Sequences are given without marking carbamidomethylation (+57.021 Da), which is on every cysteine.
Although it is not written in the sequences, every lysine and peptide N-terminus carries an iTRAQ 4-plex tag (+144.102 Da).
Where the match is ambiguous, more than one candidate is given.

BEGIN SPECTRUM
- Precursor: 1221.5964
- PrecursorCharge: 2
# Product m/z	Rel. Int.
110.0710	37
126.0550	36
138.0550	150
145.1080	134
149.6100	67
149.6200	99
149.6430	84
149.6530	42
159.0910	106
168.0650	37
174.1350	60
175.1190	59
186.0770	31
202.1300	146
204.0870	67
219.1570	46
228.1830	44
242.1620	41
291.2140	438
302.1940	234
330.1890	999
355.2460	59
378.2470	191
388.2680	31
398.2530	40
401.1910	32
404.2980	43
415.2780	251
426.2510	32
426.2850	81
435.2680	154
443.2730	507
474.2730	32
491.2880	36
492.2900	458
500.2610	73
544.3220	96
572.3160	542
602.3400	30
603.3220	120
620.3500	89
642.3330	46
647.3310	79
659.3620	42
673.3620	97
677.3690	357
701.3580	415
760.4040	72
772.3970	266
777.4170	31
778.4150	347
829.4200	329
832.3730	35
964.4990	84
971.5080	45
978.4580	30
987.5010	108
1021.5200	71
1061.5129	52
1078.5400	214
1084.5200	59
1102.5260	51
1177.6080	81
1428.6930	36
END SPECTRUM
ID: GQIEEAGWSYVGGWTGQGGSK
Estimated probability: 0.99
Formula: C103[13C]6H160N28[15N]2O34
Matched intensity: 81%
Backbone bonds with an ion: 19 of 20
From protein: ATP-dependent 6-phosphofructokinase, muscle type (Pfkm, P47857)
Position in protein: 446-466
Taxon: Mus musculus
Neutral mass: 2441.178 Da
Order taken from the database: W8-S9
Peak identities: 291.2140 -> y1 | 378.2470 -> y2 | 435.2680 -> y3 | 492.2900 -> y4 | 620.3500 -> y5 | 677.3690 -> y6 | 778.4150 -> y7 | 964.4990 -> y8 | 1021.5200 -> y9 | 1078.5400 -> y10 | 1177.6080 -> y11 | 202.1300 -> b1 | 330.1890 -> b2 | 443.2730 -> b3 | 572.3160 -> b4 | 701.3580 -> b5 | 772.3970 -> b6 | 829.4200 -> b7 | 1102.5260 -> b9 | 602.3400 -> y5-H2O | 603.3220 -> y5-NH3 | 659.3620 -> y6-H2O | 760.4040 -> y7-H2O | 1061.5129 -> y10-NH3 | 426.2510 -> b3-NH3 | 1084.5200 -> b9-H2O | 174.1350 -> a1 | 302.1940 -> a2 | 415.2780 -> a3 | 544.3220 -> a4 | 673.3620 -> a5 | 159.0910 -> imm W | 145.1080 -> tag ion

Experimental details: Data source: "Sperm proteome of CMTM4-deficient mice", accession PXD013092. Sample source (organism): Mus musculus. Sample conditions: material: sperm; itraq mix: Cmtm4 knockout and wild type. Cleavage enzyme: trypsin. Mass spectrometer: Q Exactive.